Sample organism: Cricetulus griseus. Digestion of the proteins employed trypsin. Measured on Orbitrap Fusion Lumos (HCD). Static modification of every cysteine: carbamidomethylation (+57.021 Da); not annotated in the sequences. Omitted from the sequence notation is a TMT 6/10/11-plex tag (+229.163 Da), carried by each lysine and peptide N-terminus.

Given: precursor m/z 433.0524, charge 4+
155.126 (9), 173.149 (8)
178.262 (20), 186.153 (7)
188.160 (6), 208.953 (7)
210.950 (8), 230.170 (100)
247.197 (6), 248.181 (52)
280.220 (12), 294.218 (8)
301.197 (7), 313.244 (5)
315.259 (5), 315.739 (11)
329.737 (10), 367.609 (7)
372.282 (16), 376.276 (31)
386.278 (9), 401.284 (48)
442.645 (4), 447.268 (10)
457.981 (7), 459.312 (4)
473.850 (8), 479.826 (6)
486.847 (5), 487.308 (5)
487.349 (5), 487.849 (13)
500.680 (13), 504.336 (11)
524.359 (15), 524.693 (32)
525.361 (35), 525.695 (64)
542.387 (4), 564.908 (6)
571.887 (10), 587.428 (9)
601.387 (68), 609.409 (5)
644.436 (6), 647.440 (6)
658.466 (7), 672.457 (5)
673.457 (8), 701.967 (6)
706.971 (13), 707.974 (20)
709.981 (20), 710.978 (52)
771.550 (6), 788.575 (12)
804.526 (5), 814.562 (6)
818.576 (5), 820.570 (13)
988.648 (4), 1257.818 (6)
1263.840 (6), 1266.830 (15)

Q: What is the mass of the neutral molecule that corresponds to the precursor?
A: It comes to 1728.180 Da, via (m/z − 1.00728) × 4.

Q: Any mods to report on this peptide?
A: No, none.

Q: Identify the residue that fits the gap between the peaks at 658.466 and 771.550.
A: A residue mass of 113.084, that of leucine or isoleucine (L/I), matches the observed gap of 113.084.

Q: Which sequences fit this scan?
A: KALKPQK - 99%

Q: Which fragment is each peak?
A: 230.170 [tag ion], 294.218 [b1^2+], 301.197 [y3^2+], 329.737 [b2^2+], 376.276 [y1], 386.278 [b3^2+], 479.826 [y4^2+], 487.308 [y2-NH3], 504.336 [y2], 542.387 [int. ALK], 564.908 [b4^2+], 571.887 [y6^2+], 587.428 [b1], 601.387 [y3], 658.466 [b2], 771.550 [b3]

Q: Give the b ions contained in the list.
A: b1, b2, b3 and b4.